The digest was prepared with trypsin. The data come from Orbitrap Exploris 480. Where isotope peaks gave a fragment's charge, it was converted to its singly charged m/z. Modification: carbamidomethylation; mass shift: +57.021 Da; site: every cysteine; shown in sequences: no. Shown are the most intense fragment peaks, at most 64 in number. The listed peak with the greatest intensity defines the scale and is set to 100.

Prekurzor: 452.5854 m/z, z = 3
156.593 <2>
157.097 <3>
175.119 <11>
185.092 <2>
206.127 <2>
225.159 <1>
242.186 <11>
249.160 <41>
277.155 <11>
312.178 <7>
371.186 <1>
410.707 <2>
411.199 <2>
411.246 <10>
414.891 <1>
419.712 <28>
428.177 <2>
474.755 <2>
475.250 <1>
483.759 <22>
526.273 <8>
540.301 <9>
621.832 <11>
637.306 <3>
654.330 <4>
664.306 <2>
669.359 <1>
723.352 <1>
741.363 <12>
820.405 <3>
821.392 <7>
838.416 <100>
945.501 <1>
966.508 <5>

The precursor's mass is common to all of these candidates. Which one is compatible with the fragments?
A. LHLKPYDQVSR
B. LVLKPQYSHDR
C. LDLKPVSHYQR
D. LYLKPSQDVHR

It is D, LYLKPSQDVHR.

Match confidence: 99%
Peaks accounted for: 838.416 = y7; 249.160 = a2; 419.712 = y7(2+); 483.759 = y8(2+); 741.363 = y6; 277.155 = b2; 242.186 = internal-LK; 621.832 = y10(2+); 175.119 = y1; 411.246 = y3; 540.301 = y9(2+); 526.273 = y4; 312.178 = y2; 821.392 = y7-NH3; 966.508 = y8; 654.330 = y5; 820.405 = y7-H2O; 637.306 = y5-NH3; 157.097 = internal-PS-CO; 664.306 = internal-PSQDVH; 185.092 = internal-PS; 411.199 = y7-NH3(2+); 428.177 = internal-PSQD; 156.593 = y2(2+); 410.707 = y7-H2O(2+); 474.755 = y8-H2O(2+); 206.127 = y3(2+); 475.250 = y8-NH3(2+); 371.186 = y6(2+); 414.891 = y10(3+); 723.352 = y6-H2O; 945.501 = b8